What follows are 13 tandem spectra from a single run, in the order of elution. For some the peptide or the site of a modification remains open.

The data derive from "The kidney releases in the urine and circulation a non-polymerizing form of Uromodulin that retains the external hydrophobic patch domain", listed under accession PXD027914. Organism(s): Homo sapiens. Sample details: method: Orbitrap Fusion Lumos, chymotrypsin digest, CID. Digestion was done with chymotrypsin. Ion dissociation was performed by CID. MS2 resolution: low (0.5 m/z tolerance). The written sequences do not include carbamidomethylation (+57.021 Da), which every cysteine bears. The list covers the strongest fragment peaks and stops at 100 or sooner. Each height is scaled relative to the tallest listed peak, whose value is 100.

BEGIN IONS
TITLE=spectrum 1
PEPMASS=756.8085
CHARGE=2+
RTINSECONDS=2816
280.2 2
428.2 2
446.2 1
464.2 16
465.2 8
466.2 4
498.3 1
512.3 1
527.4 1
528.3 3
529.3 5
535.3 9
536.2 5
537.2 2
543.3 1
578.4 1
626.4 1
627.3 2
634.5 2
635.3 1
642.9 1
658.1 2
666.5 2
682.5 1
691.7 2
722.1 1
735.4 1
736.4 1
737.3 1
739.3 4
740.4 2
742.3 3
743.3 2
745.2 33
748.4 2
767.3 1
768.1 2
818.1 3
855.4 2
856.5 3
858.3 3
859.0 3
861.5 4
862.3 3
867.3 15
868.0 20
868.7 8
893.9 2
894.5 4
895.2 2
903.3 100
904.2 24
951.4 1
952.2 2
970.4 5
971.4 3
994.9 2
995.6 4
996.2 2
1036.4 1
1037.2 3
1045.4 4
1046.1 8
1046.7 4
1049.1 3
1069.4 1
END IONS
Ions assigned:
| m/z | ion |
|---|---|
| 742.3 | y5 |
| 428.2 | y6^2 |
| 970.4 | y7 |
| 535.3 | y8^2 |
| 658.1 | b6 |
| 858.3 | a8 |
| 743.3 | y5 13C |
| 971.4 | y7 13C |
Best candidate: GPECVDIDECRY, good
Precursor error: +0.2 ppm
Share of listed intensity explained: 8%
Bonds covered: 4 of 11
Peptide ends: one end was not made by the enzyme

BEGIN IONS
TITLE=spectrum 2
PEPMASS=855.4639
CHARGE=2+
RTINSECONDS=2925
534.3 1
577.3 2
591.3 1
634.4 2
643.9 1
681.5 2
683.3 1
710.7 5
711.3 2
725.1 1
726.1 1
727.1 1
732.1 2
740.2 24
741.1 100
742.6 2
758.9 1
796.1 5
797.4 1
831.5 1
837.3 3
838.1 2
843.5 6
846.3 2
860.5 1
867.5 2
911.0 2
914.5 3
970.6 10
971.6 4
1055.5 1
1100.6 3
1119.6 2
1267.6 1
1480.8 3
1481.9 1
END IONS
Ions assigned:
| m/z | ion |
|---|---|
| 843.5 | y8 |
| 914.5 | y9 |
| 1100.6 | y11 |
| 1480.8 | y15 |
| 741.1 | y15^2 |
| 867.5 | b9 |
| 846.3 | prec-18^2 |
| 1481.9 | y15 13C |
Best candidate: TQPPSVSVAPGQTARIT, good
Precursor error: +1.4 ppm
Share of listed intensity explained: 59%
Bonds covered: 4 of 16
Peptide ends: one end was not made by the enzyme

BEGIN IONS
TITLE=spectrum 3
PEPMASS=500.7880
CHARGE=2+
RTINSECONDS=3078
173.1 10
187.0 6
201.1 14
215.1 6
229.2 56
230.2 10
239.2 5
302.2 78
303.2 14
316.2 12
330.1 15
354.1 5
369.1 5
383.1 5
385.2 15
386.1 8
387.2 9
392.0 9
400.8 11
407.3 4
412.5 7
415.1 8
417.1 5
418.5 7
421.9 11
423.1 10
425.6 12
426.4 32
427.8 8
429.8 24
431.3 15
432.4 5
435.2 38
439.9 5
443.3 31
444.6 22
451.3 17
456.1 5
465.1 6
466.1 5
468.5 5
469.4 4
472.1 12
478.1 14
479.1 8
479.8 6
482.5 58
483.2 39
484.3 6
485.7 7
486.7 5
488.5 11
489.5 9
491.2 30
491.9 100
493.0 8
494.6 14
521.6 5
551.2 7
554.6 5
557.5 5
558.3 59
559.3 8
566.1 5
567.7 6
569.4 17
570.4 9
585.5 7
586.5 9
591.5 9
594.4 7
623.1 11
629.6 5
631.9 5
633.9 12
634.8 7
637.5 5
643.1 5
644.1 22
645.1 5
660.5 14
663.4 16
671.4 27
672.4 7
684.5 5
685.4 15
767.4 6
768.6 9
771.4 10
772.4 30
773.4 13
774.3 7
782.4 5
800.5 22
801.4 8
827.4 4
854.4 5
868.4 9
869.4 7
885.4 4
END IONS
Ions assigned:
| m/z | ion |
|---|---|
| 229.2 | y2 |
| 316.2 | y3 |
| 558.3 | y6 |
| 671.4 | y7 |
| 800.5 | y8 |
| 400.8 | y8^2 |
| 201.1 | b2 |
| 330.1 | b3 |
| 443.3 | b4 |
| 685.4 | b7 |
| 772.4 | b8 |
| 435.2 | b9^2 |
| 782.4 | y8-18 |
| 173.1 | a2 |
| 302.2 | a3 |
| 491.9 | prec-18^2 |
| 559.3 | y6 13C |
| 672.4 | y7 13C |
| 773.4 | b8 13C |
| 801.4 | y8 13C |
Best candidate: SLELGGKSPL, firm
Precursor error: +1.4 ppm
Share of listed intensity explained: 41%
Bonds covered: 6 of 9
Peptide ends: one end was not made by the enzyme

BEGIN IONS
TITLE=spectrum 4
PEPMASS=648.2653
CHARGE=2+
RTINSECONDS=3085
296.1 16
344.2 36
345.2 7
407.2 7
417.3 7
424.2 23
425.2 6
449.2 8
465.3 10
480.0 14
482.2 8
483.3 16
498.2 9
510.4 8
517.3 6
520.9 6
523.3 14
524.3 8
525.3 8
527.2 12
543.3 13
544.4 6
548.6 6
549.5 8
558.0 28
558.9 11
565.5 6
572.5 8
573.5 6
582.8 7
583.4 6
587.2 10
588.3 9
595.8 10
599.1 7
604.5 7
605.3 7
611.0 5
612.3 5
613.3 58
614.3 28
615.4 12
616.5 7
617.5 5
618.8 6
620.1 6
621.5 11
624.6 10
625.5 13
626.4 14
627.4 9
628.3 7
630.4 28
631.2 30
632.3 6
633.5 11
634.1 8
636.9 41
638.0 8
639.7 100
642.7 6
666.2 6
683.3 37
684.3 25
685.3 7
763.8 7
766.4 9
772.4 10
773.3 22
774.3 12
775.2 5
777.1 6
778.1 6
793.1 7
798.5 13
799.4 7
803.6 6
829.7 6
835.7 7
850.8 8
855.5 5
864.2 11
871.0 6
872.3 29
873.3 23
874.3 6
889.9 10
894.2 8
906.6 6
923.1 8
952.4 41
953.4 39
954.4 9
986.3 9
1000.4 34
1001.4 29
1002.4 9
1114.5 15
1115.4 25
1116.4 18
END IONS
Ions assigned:
| m/z | ion |
|---|---|
| 296.1 | y2 |
| 424.2 | y3 |
| 523.3 | y4 |
| 683.3 | y5 |
| 798.5 | y6 |
| 952.4 | y8 |
| 344.2 | b3 |
| 498.2 | b5 |
| 613.3 | b6 |
| 773.3 | b7 |
| 872.3 | b8 |
| 1000.4 | b9 |
| 1114.5 | b10 |
| 407.2 | y3-17 |
| 666.2 | y5-17 |
| 639.7 | prec-18^2 |
| 425.2 | y3 13C |
| 614.3 | b6 13C |
| 774.3 | b7 13C |
| 799.4 | y6 13C |
Best candidate: IDDPGDCVQNY, firm
Precursor error: +1.9 ppm
Share of listed intensity explained: 38%
Bonds covered: 7 of 10
Peptide ends: one end was not made by the enzyme

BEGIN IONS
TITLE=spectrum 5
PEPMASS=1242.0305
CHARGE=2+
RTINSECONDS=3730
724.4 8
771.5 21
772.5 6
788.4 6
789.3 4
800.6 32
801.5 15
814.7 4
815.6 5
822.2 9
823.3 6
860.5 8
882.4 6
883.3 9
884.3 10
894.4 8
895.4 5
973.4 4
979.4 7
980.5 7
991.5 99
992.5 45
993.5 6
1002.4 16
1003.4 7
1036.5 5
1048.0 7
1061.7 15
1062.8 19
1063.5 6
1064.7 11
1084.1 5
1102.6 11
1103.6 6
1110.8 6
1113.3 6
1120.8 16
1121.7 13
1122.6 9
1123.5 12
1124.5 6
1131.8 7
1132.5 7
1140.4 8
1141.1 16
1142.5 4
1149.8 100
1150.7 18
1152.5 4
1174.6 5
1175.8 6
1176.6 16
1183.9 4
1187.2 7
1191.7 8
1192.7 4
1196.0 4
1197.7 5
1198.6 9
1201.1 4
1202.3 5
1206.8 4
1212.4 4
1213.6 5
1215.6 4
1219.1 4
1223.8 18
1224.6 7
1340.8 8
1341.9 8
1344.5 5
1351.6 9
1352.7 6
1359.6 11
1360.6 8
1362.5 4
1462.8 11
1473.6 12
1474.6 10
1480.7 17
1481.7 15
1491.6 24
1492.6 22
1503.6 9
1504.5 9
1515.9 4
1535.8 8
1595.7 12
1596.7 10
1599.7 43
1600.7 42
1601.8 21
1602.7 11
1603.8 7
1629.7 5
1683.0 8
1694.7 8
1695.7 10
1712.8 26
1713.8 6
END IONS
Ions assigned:
| m/z | ion |
|---|---|
| 724.4 | y6 |
| 894.4 | y8 |
| 991.5 | y9 |
| 1191.7 | y11 |
| 1351.6 | y12 |
| 1480.7 | y13 |
| 1595.7 | y14 |
| 1694.7 | y15 |
| 1064.7 | y19^2 |
| 1149.8 | y21^2 |
| 788.4 | b8 |
| 1002.4 | b10 |
| 1362.5 | b13 |
| 1491.6 | b14 |
| 973.4 | y9-18 |
| 1102.6 | y10-18 |
| 1344.5 | b13-18 |
| 1473.6 | b14-18 |
| 895.4 | y8 13C |
| 992.5 | y9 13C |
| 1003.4 | b10 13C |
| 1103.6 | y10-18 13C |
| 1192.7 | y11 13C |
| 1352.7 | y12 13C |
| 1474.6 | b14-18 13C |
| 1481.7 | y13 13C |
| 1492.6 | b14 13C |
| 1596.7 | y14 13C |
| 1695.7 | y15 13C |
Best candidate: SPGLGCTDVDECAEPGLSHCHAL picked at isotope +1, firm
Share of listed intensity explained: 42%
Bonds covered: 11 of 22

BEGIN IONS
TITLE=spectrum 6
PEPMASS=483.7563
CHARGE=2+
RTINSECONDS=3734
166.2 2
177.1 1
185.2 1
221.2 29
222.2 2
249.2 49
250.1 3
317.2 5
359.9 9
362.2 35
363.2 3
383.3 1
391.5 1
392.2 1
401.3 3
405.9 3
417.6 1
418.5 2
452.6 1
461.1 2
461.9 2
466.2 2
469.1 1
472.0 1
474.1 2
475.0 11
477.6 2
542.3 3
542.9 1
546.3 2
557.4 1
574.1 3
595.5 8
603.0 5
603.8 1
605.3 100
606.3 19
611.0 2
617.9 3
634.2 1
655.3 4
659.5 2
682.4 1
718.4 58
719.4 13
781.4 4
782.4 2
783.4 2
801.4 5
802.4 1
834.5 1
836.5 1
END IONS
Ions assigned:
| m/z | ion |
|---|---|
| 605.3 | y5 |
| 718.4 | y6 |
| 359.9 | y6^2 |
| 249.2 | b2 |
| 362.2 | b3 |
| 801.4 | b7 |
| 401.3 | b7^2 |
| 221.2 | a2 |
| 475.0 | prec-18^2 |
| 363.2 | b3 13C |
| 606.3 | y5 13C |
| 719.4 | y6 13C |
| 802.4 | b7 13C |
Best candidate: TFIPRDAF, fair

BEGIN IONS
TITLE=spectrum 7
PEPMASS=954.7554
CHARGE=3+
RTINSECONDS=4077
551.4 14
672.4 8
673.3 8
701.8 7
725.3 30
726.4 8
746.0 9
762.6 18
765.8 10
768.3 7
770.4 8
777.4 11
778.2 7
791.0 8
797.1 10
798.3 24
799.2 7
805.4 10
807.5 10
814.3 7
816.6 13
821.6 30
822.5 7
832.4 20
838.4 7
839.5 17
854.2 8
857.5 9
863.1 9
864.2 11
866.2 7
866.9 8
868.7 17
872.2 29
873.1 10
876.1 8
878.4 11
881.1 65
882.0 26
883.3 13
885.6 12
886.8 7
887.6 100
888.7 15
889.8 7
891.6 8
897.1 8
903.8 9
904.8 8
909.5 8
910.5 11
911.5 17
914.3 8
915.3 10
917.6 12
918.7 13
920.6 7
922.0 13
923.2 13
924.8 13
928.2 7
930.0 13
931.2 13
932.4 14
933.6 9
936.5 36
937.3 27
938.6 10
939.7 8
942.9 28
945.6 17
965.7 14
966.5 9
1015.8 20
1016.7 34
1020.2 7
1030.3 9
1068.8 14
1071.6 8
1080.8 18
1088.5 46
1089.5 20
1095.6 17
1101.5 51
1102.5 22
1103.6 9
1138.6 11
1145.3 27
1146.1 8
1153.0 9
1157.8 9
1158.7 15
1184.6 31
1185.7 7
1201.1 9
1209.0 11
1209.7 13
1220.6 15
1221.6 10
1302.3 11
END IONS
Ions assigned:
| m/z | ion |
|---|---|
| 672.4 | y6 |
| 832.4 | y7 |
| 1101.5 | y10 |
| 887.6 | y17^2 |
| 965.7 | y18^2 |
| 1080.8 | y20^2 |
| 1145.3 | y21^2 |
| 1209.0 | y22^2 |
| 1302.3 | y23^2 |
| 932.4 | b8 |
| 1088.5 | b9 |
| 765.8 | b14^2 |
| 816.6 | b15^2 |
| 881.1 | b16^2 |
| 1095.6 | b20^2 |
| 914.3 | b8-18 |
| 1089.5 | b9 13C |
| 1102.5 | y10 13C |
Best candidate: GNSWQEETRPGCGATEPGDCPKLDSL picked at isotope +1, good
Share of listed intensity explained: 31%
Bonds covered: 11 of 25

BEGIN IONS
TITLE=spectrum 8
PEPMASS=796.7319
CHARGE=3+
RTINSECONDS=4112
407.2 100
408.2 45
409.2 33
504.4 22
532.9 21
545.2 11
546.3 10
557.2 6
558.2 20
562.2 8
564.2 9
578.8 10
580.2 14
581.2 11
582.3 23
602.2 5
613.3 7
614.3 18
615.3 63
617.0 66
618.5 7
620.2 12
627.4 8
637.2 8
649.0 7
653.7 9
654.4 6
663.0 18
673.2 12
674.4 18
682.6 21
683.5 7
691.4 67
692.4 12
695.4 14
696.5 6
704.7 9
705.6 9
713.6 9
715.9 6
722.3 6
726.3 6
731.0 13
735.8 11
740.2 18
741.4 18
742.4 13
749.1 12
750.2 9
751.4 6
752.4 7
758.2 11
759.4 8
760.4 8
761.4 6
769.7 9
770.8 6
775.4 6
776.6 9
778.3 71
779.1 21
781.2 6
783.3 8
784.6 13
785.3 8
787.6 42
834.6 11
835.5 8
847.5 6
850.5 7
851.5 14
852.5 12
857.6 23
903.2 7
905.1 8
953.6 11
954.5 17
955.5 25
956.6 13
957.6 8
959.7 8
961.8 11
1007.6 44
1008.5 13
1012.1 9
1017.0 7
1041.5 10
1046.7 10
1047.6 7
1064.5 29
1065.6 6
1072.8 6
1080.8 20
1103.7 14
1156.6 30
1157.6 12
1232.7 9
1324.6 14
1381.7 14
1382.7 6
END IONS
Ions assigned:
| m/z | ion |
|---|---|
| 580.2 | y5 |
| 695.4 | y6 |
| 1007.6 | y9 |
| 504.4 | y9^2 |
| 1064.5 | y10 |
| 532.9 | y10^2 |
| 1232.7 | y12 |
| 617.0 | y12^2 |
| 674.4 | y13^2 |
| 959.7 | y18^2 |
| 1017.0 | y19^2 |
| 1041.5 | b9 |
| 1156.6 | b10 |
| 578.8 | b10^2 |
| 627.4 | b11^2 |
| 1324.6 | b12 |
| 663.0 | b12^2 |
| 1381.7 | b13 |
| 691.4 | b13^2 |
| 740.2 | b14^2 |
| 847.5 | b16^2 |
| 905.1 | b17^2 |
| 961.8 | b18^2 |
| 1012.1 | b19^2 |
| 696.5 | y6 13C |
| 1008.5 | y9 13C |
| 1065.6 | y10 13C |
| 1157.6 | b10 13C |
| 1382.7 | b13 13C |
Best candidate: LNQDARLTEDPAGPSQN[+0.9840]LTHPL, firm
Precursor error: +0.9 ppm
Share of listed intensity explained: 33%
Bonds covered: 12 of 21

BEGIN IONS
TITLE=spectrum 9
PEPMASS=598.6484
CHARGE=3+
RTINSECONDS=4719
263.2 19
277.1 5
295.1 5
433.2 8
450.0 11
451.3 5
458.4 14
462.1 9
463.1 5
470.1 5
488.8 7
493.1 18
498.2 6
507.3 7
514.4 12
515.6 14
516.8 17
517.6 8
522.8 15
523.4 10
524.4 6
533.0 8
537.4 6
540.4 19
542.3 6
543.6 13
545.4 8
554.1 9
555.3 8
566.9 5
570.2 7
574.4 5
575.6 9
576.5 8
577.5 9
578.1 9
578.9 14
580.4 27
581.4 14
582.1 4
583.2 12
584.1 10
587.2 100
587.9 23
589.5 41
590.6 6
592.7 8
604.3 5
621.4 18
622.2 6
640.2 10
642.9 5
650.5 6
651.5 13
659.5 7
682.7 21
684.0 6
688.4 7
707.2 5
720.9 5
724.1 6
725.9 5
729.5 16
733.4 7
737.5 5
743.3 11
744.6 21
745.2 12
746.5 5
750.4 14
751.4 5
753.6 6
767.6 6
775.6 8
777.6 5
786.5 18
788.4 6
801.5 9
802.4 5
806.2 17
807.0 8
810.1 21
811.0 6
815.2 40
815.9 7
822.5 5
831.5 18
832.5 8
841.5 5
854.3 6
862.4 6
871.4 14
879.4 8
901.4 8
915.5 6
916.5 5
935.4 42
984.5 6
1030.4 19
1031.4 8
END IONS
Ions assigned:
| m/z | ion |
|---|---|
| 493.1 | y4 |
| 621.4 | y5 |
| 750.4 | y6 |
| 879.4 | y7 |
| 554.1 | y9^2 |
| 574.4 | b5 |
| 688.4 | b6 |
| 801.5 | b7 |
| 915.5 | b8 |
| 458.4 | b8^2 |
| 522.8 | b9^2 |
| 587.2 | b10^2 |
| 651.5 | b11^2 |
| 729.5 | b12^2 |
| 786.5 | b13^2 |
| 815.2 | b14^2 |
| 622.2 | y5 13C |
| 751.4 | y6 13C |
| 802.4 | b7 13C |
Best candidate: ILHLPNLNEEQRNGF, firm
Precursor error: +0.7 ppm
Share of listed intensity explained: 29%
Bonds covered: 10 of 14
Peptide ends: one end was not made by the enzyme

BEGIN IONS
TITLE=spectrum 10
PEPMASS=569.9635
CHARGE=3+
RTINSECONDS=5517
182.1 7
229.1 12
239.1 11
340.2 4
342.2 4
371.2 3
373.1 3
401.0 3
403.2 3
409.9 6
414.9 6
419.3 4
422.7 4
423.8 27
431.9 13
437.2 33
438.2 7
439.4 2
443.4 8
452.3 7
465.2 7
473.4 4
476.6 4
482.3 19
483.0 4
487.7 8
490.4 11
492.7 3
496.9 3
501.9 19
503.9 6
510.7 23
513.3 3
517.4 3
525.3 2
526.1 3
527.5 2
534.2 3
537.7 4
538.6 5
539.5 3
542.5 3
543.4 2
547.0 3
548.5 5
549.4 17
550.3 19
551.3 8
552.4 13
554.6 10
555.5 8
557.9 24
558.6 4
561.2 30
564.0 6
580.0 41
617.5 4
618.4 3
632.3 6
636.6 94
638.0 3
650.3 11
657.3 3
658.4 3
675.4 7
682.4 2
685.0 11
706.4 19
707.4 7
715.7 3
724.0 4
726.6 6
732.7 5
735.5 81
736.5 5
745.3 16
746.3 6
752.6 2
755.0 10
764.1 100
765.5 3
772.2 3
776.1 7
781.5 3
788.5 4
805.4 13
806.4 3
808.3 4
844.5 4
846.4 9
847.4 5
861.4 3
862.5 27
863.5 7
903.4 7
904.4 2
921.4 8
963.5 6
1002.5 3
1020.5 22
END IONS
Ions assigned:
| m/z | ion |
|---|---|
| 182.1 | y1 |
| 239.1 | y2 |
| 340.2 | y3 |
| 437.2 | y4 |
| 550.3 | y5 |
| 706.4 | y6 |
| 805.4 | y7 |
| 403.2 | y7^2 |
| 862.5 | y8 |
| 431.9 | y8^2 |
| 963.5 | y9 |
| 482.3 | y9^2 |
| 632.3 | b5 |
| 745.3 | b6 |
| 846.4 | b7 |
| 423.8 | b7^2 |
| 903.4 | b8 |
| 1002.5 | b9 |
| 501.9 | b9^2 |
| 580.0 | b10^2 |
| 636.6 | b11^2 |
| 685.0 | b12^2 |
| 735.5 | b13^2 |
| 764.1 | b14^2 |
| 443.4 | b8-18^2 |
| 755.0 | b14-18^2 |
| 438.2 | y4 13C |
| 551.3 | y5 13C |
| 707.4 | y6 13C |
| 746.3 | b6 13C |
| 806.4 | y7 13C |
| 847.4 | b7 13C |
| 863.5 | y8 13C |
| 904.4 | b8 13C |
Best candidate: KN[+0.9840]CIDITGVRLPTGY, firm
Precursor error: +1.5 ppm
Share of listed intensity explained: 62%
Bonds covered: 10 of 14

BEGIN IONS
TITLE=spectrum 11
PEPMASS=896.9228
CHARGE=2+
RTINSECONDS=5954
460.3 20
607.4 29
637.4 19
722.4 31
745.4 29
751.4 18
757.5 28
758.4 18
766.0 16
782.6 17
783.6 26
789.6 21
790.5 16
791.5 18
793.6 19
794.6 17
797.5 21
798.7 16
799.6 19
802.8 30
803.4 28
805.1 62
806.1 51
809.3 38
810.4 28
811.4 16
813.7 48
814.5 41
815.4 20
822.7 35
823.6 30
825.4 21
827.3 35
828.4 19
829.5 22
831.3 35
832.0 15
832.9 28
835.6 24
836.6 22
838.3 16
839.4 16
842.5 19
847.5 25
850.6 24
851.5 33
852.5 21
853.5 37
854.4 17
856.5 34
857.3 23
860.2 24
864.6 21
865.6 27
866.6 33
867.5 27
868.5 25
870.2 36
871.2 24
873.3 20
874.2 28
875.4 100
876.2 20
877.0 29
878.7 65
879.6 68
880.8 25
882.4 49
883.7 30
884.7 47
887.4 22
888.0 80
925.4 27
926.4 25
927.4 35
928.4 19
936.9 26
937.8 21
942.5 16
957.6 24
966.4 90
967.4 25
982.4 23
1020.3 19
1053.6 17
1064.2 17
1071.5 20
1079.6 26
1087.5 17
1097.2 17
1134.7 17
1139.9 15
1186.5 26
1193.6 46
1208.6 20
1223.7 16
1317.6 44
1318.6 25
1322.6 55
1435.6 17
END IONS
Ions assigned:
| m/z | ion |
|---|---|
| 460.3 | y4 |
| 607.4 | y5 |
| 722.4 | y6 |
| 851.5 | y7 |
| 966.4 | y8 |
| 1079.6 | y9 |
| 1193.6 | y10 |
| 1322.6 | y11 |
| 1435.6 | y12 |
| 782.6 | y13^2 |
| 832.9 | y14^2 |
| 827.3 | b8 |
| 942.5 | b9 |
| 1071.5 | b10 |
| 1186.5 | b11 |
| 925.4 | b9-17 |
| 888.0 | prec-18^2 |
| 828.4 | b8 13C |
| 852.5 | y7 13C |
| 967.4 | y8 13C |
Best candidate: AGTQIENIDEDFRDGL, firm
Precursor error: +2.0 ppm
Share of listed intensity explained: 23%
Bonds covered: 11 of 15
Peptide ends: one end was not made by the enzyme

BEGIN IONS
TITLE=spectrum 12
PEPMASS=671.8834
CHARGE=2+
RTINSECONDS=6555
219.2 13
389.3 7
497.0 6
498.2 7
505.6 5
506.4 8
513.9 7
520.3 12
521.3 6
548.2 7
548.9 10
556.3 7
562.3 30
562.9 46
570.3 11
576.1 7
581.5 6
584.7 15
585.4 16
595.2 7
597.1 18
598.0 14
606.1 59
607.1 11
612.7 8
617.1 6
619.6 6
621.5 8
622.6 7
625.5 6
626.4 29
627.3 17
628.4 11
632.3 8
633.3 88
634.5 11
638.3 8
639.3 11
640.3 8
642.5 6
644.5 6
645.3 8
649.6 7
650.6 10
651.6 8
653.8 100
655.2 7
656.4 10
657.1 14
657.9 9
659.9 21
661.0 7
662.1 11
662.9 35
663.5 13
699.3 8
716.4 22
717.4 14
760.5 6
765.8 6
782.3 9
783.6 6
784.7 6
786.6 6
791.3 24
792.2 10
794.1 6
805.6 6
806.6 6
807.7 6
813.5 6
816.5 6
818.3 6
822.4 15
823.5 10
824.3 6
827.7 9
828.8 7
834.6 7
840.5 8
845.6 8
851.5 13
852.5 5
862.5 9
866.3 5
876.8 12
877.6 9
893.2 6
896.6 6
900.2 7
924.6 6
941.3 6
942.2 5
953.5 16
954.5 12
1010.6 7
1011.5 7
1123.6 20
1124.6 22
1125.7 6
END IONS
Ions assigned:
| m/z | ion |
|---|---|
| 219.2 | y2 |
| 389.3 | y4 |
| 520.3 | y5 |
| 716.4 | y7 |
| 498.2 | b4 |
| 626.4 | b5 |
| 822.4 | b7 |
| 953.5 | b8 |
| 1010.6 | b9 |
| 1123.6 | b10 |
| 562.3 | b10^2 |
| 662.9 | prec-18^2 |
| 954.5 | b8 13C |
Best candidate: ELRVQPVMGISL picked at isotope +1, firm
Share of listed intensity explained: 18%
Bonds covered: 6 of 11

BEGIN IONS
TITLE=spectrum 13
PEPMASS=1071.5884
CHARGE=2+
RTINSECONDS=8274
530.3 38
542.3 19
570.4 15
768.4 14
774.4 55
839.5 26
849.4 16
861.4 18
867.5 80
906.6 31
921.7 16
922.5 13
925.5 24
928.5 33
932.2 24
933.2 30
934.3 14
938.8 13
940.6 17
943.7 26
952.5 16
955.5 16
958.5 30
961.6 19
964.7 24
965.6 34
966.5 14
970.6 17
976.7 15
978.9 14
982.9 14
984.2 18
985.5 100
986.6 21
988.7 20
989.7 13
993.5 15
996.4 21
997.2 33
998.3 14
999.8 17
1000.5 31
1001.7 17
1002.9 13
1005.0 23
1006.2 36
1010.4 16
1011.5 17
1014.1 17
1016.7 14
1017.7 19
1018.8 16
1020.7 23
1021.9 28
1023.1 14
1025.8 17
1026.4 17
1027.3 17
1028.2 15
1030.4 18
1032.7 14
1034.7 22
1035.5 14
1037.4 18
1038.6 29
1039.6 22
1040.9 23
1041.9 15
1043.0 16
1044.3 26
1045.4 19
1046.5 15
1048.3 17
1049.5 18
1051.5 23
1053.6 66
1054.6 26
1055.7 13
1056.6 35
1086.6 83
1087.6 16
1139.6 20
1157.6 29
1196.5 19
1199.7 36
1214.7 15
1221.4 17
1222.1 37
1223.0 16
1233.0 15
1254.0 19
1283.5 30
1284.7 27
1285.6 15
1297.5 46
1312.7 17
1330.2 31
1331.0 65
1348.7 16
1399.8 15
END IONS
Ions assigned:
| m/z | ion |
|---|---|
| 928.5 | y8 |
| 985.5 | y9 |
| 1086.6 | y10 |
| 1199.7 | y11 |
| 1312.7 | y12 |
| 1399.8 | y13 |
| 1000.5 | y19^2 |
| 1056.6 | b11 |
| 1157.6 | b12 |
| 1214.7 | b13 |
| 1006.2 | b20^2 |
| 925.5 | b10-18 |
| 1038.6 | b11-18 |
| 1139.6 | b12-18 |
| 986.6 | y9 13C |
| 1039.6 | b11-18 13C |
| 1087.6 | y10 13C |
Best candidate: AAILDTGTSLITGPTEEIRAL, good
Precursor error: +2.0 ppm
Share of listed intensity explained: 24%
Bonds covered: 8 of 20
Peptide ends: one end was not made by the enzyme